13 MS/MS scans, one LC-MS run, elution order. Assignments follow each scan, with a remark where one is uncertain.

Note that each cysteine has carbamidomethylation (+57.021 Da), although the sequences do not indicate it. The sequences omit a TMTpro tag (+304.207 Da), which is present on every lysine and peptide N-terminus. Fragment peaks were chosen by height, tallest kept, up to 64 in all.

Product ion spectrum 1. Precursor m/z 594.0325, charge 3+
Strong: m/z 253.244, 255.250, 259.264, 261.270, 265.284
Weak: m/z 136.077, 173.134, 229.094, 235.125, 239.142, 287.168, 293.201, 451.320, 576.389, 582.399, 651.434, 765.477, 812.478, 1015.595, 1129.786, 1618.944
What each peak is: 451.320 y1, 651.434 y3, 765.477 y4, 1015.595 b3, 136.077 imm. Y
Rank 1: KYDNSLK, probability 90%
Formula: C62[13C]21H137N13[15N]6O22
Precursor mass error: +2.5 ppm
Cleavages seen: 3 of 6

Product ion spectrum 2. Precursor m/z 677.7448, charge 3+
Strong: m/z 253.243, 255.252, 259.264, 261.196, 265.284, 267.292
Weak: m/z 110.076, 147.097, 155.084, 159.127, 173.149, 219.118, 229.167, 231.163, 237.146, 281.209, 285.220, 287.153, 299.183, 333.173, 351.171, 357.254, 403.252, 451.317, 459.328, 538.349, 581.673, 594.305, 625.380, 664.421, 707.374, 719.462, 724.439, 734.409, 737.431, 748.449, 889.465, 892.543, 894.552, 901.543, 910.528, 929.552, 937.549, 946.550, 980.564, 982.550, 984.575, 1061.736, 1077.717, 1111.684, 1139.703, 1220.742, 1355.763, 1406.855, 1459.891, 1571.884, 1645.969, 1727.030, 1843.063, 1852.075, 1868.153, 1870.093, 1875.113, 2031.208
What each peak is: 451.317 y1, 538.349 y2, 625.380 y3, 892.543 y6, 719.462 y8²⁺, 594.305 b3, 1139.703 b5, 1406.855 b8, 2031.208 p
Rank 1: SSDIKPGLSSK, probability 90%
Formula: C71[13C]21H158N16[15N]6O27
Precursor mass error: -3.3 ppm
Cleavages seen: 5 of 10

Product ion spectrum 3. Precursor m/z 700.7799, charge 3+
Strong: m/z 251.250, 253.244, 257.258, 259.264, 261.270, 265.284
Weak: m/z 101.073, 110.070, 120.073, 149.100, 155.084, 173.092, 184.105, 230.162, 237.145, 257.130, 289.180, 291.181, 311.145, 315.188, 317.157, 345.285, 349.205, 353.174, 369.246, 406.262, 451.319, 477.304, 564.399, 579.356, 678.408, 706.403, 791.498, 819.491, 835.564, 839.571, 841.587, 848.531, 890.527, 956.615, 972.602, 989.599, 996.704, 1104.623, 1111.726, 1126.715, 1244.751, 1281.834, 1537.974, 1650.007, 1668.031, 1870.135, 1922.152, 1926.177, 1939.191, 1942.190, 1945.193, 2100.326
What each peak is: 451.319 y1, 564.399 y2, 996.704 y3, 1111.726 y4, 1281.834 y6, 406.262 b1, 477.304 b2, 706.403 b4, 819.491 b5, 890.527 b6, 989.599 b7, 1104.623 b8, 1650.007 b10, 678.408 a4, 791.498 a5, 2100.326 p
Rank 1: TATQLAVDKIK, probability 90%
Formula: C76[13C]21H169N17[15N]6O26
Precursor mass error: +2.0 ppm
Cleavages seen: 9 of 10

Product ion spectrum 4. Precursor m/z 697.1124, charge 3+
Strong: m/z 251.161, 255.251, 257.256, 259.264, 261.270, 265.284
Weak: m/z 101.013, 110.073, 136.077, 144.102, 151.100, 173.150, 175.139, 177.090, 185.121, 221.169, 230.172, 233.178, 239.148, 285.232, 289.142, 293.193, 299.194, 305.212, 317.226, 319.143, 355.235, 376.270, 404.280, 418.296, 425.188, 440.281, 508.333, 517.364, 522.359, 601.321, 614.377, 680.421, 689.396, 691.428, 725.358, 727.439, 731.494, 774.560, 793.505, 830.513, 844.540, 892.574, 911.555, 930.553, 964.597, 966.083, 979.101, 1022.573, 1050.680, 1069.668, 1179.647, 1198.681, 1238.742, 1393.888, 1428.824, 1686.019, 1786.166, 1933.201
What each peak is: 1069.668 y4, 1686.019 y9, 404.280 b1, 517.364 b2, 680.421 b3, 793.505 b4, 892.574 b5, 691.428 p-NH3³⁺, 136.077 imm. Y, 305.212 whole tag
Rank 1: VLYLVQGEKK, probability 90%
Formula: C79[13C]21H168N16[15N]6O24
Precursor mass error: +1.2 ppm
Cleavages seen: 6 of 9

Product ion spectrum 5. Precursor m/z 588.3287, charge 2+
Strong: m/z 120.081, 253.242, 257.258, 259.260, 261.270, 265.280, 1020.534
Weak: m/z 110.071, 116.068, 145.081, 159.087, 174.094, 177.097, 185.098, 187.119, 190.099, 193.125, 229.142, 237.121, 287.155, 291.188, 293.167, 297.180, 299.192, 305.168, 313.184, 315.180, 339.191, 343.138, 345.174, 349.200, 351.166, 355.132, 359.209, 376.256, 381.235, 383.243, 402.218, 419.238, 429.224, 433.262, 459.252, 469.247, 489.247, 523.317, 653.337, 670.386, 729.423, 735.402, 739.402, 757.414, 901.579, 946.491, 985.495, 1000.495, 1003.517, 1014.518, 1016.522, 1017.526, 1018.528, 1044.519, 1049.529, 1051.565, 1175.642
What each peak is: 419.238 y3, 653.337 y5, 523.317 b2, 670.386 b3, 757.414 b4, 489.247 y4-NH3, 739.402 b4-H2O, 729.423 a4, 1175.642 p, 120.081 imm. F
Rank 1: AFFSPFR, probability 95%
Formula: C52[13C]7H83N11[15N]2O12
Precursor mass error: -2.7 ppm
Cleavages seen: 3 of 6

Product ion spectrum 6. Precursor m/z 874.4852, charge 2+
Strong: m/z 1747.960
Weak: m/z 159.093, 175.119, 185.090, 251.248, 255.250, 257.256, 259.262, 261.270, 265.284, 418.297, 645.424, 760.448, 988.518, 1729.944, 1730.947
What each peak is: 175.119 y1, 988.518 y8, 418.297 b1, 645.424 b3, 760.448 b4, 1747.960 p, 159.093 imm. W
Rank 1: LNIDPSTITWQR, probability 90%
Formula: C72[13C]7H127N19[15N]2O23
Precursor mass error: -1.8 ppm
Cleavages seen: 4 of 11

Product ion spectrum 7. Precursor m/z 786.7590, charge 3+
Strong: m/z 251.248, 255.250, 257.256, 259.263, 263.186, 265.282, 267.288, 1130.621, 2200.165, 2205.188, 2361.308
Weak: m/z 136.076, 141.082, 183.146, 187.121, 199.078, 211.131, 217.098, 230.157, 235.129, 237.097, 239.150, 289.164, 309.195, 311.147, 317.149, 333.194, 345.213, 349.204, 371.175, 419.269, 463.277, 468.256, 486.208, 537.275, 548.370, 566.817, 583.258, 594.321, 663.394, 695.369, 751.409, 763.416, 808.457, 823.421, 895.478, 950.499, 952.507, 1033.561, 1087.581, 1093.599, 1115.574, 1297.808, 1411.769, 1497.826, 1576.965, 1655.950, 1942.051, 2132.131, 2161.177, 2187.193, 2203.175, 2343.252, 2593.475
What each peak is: 548.370 y2, 663.394 y3, 823.421 y4, 1033.561 y6, 1130.621 y7, 463.277 b2, 594.321 b3, 695.369 b4, 808.457 b5, 895.478 b6, 952.507 b7, 1115.574 b8, 136.076 imm. Y
Rank 1: ASMTLSGYLPPLCDPK, probability 90%
Formula: C93[13C]14H174N20[15N]4O30S2
Precursor mass error: -2.9 ppm
Cleavages seen: 12 of 15

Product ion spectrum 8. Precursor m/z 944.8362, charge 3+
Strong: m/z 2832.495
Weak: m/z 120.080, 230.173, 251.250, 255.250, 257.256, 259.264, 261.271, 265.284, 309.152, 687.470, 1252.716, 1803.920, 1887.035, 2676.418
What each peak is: 1252.716 y7, 687.470 b4, 2832.495 p, 120.080 imm. F
Rank 1: VVAIGECGLDFDRLQFCPK, probability 60%; another sequence or form, probability 40%

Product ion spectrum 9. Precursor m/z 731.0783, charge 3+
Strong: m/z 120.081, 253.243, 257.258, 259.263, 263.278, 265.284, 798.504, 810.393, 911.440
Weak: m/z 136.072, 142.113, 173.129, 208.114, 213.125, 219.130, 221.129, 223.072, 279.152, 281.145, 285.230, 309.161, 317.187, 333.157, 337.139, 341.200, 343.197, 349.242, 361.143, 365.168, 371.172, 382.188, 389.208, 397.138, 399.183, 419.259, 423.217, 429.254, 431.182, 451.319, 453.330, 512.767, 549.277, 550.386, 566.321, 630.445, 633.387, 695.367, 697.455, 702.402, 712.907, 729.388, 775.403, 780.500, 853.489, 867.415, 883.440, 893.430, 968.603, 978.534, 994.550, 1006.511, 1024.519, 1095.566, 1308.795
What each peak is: 451.319 y1, 550.386 y2, 697.455 y3, 798.504 y4, 968.603 y6, 419.259 b1, 566.321 b2, 695.367 b3, 810.393 b4, 911.440 b5, 1024.519 b6, 1095.566 b7, 780.500 y4-H2O, 893.430 b5-H2O, 1006.511 b6-H2O, 883.440 a5, 120.081 imm. F
Rank 1: NFEDTIAQGITFVK, probability 99%
Formula: C88[13C]14H161N19[15N]4O29
Precursor mass error: -2.3 ppm
Cleavages seen: 12 of 13

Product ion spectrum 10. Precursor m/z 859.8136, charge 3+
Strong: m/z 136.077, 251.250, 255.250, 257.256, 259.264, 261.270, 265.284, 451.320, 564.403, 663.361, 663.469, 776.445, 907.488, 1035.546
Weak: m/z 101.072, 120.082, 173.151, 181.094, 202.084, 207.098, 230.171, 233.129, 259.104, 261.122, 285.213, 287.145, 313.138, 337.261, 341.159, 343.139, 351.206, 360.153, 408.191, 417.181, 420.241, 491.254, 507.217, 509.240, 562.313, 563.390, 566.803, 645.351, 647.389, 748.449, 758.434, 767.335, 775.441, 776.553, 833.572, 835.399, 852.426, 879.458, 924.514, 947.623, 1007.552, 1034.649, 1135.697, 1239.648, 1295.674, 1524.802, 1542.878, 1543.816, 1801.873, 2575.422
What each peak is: 451.320 y1, 564.403 y2, 663.469 y3, 776.553 y4, 833.572 y5, 947.623 y6, 1034.649 y7, 1135.697 y8, 1542.878 y11, 420.241 b1, 562.313 b3, 663.361 b4, 776.445 b5, 907.488 b6, 1035.546 b7, 1295.674 b9, 1801.873 b14, 645.351 b4-H2O, 758.434 b5-H2O, 748.449 a5, 1007.552 a7, 233.129 int PY-CO, 259.104 int SNG, 261.122 int PY, 360.153 int TSNG, 408.191 int PYF, 509.240 int PYFT, 101.072 imm. Q, 120.082 imm. F, 136.077 imm. Y
Rank 1: DAATIMQPYFTSNGLVIK, probability 99%
Formula: C105[13C]14H191N23[15N]4O33S
Precursor mass error: +0.8 ppm
Cleavages seen: 15 of 17

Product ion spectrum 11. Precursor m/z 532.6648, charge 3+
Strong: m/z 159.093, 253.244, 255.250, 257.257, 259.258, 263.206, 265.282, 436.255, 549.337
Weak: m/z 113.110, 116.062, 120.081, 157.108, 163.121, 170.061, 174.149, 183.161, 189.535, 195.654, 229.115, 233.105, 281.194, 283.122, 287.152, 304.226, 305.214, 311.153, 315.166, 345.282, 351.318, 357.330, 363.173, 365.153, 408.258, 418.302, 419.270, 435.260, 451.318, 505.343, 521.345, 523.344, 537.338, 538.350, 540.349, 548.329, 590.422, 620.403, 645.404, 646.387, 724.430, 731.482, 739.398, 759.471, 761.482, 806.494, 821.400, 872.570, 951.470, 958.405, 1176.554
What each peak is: 451.318 y1, 538.350 y2, 724.430 y3, 436.255 b1, 549.337 b2, 646.387 b3, 759.471 b4, 408.258 a1, 521.345 a2, 731.482 a4, 159.093 imm. W, 305.214 whole tag
Rank 1: MLPLIWSK, probability 99%
Formula: C64[13C]14H128N12[15N]4O16S
Precursor mass error: -2.5 ppm
Cleavages seen: 7 of 7

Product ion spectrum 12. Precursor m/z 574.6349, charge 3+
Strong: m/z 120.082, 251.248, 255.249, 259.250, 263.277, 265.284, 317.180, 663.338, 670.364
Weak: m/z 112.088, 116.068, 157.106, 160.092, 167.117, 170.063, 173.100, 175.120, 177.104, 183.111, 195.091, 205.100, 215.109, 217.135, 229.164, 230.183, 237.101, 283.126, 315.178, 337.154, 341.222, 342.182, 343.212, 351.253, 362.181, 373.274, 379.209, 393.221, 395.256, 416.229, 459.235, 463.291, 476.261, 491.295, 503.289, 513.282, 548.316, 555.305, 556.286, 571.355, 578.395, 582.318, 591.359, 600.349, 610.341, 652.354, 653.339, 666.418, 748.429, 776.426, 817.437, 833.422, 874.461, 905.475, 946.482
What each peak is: 175.120 y1, 379.209 y3, 476.261 y4, 670.364 y6, 817.437 y7, 946.482 y8, 491.295 b1, 548.316 b2, 663.338 b3, 776.426 b4, 905.475 b5, 362.181 y3-NH3, 459.235 y4-NH3, 556.286 y5-NH3, 653.339 y6-NH3, 463.291 a1, 748.429 a4, 342.182 int FPP, 112.088 imm. R-NH3, 120.082 imm. F
Rank 1: WGDIEFPPPFGR, probability 99%
Formula: C77[13C]7H117N17[15N]2O20
Precursor mass error: -4.0 ppm
Cleavages seen: 9 of 11

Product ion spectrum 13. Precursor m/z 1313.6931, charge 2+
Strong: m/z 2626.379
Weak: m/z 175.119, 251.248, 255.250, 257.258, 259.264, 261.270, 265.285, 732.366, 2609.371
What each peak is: 175.119 y1, 732.366 y8, 2626.379 p
Rank 1: FSGNLLVSLLGTWSDTSSGGPAR, probability 60%; another sequence or form, probability 40%

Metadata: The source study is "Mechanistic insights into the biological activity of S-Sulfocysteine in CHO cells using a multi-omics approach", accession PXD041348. The sample analysed here came from Cricetulus griseus. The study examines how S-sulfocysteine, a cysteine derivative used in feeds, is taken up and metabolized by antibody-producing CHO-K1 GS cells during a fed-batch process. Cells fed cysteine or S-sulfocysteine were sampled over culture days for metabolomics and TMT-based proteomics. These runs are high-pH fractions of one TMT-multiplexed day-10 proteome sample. The sample: run type: fraction series; strain: CHO-K1 GS; material: cells; extract: tryptic peptides, high pH reversed-phase fraction; fraction: fraction 4. The proteins underwent trypsin digestion. Source instrument: timsTOF Pro.